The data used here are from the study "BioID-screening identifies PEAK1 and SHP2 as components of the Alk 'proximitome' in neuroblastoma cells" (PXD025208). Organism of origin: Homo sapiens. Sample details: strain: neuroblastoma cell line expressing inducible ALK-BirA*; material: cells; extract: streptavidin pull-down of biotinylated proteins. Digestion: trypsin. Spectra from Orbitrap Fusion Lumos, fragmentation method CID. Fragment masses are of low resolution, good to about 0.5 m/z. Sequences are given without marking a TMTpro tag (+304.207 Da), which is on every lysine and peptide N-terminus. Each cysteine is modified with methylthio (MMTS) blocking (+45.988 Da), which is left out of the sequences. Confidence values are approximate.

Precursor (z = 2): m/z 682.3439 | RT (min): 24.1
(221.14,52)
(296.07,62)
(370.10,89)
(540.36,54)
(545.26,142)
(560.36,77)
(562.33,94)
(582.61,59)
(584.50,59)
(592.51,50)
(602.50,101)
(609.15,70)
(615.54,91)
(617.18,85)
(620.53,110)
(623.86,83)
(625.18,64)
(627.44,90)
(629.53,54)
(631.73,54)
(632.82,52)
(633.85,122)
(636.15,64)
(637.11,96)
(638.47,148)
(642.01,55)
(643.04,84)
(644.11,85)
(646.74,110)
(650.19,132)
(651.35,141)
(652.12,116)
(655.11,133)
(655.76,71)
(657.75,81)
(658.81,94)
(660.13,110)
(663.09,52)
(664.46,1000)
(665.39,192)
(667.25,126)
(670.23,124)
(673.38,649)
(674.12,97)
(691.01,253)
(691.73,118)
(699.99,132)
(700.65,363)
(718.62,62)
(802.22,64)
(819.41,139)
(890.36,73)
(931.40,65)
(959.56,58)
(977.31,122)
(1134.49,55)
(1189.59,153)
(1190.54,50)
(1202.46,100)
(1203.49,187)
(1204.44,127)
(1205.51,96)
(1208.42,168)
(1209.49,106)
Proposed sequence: QEQEASPDR [0.99]
Modified residues: only the fixed ones | Formula: C49[13C]7H91N15[15N]2O22 | Mass error: +2.4 ppm | Share of listed intensity explained: 21% | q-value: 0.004 | Precursor neutral mass: 1362.673 Da | Stretches of unproven order: Q3-E4, P7-D8
Annotation:
- y8, 931.40
- b2, 562.33
- b4, 819.41
- b5, 890.36
- b6, 977.31
- b8, 1189.59
- y3-NH3, 370.10
- b6-H2O, 959.56
- y5 or b2-NH3, 545.26
- precursor-H2O(2+), 673.38
- b8 isotope, 1190.54